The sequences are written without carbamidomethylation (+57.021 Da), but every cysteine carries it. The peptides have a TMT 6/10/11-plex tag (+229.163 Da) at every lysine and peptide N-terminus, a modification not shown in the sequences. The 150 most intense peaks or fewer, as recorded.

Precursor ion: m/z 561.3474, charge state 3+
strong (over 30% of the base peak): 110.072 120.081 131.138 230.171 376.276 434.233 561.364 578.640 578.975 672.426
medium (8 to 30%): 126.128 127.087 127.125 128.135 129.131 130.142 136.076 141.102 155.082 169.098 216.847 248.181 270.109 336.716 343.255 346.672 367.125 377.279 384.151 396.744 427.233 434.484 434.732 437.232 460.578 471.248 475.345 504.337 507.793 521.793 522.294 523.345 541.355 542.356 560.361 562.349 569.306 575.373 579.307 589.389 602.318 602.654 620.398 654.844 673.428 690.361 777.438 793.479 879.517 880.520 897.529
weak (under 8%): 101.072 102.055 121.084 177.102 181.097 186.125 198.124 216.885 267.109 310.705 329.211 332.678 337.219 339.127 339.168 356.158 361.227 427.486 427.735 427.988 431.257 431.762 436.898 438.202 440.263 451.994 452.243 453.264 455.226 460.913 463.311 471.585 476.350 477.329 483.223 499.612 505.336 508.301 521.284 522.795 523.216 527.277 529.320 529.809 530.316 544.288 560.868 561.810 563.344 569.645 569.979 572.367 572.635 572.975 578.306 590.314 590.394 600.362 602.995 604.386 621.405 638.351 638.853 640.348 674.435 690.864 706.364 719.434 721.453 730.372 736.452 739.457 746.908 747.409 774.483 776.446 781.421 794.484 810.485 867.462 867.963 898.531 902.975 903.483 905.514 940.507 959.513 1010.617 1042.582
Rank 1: LPTPTASLPAQK, 99%
Theoretical neutral mass: 1681.0180 Da
Mass error: +1.4 ppm
Bond coverage: 9 of 11
Residues the ladder does not order: P2-T3, P4-T5
Identified fragments:
ion	m/z
immonium Q	101.072
reporter ion	126.128
reporter ion	127.125
reporter ion	128.135
reporter ion	129.131
reporter ion	130.142
reporter ion	131.138
cleaved tag	230.171
y4++	336.716
y4++ M+1	337.219
b1	343.255
y1	376.276
y1 M+1	377.279
y2	504.337
y2 M+1	505.336
b3-H2O	523.345
b3	541.355
b3 M+1	542.356
y3	575.373
b4-H2O	620.398
b4-H2O M+1	621.405
y4	672.426
y4 M+1	673.428
y4 M+2	674.435
b5-H2O	721.453
b5	739.457
b6	810.485
b7-H2O	879.517
b7-H2O M+1	880.520
b7	897.529
b7 M+1	898.531
b8	1010.617

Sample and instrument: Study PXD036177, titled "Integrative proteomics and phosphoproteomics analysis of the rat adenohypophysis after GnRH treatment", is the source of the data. The sample analysed here came from Rattus norvegicus. The sample: material: adenohypophysis; multiplexed conditions: negative control and GnRH (gonadorelin) treated. Digestion enzyme: trypsin. Fragmentation was carried out by HCD, with Q Exactive HF as the instrument.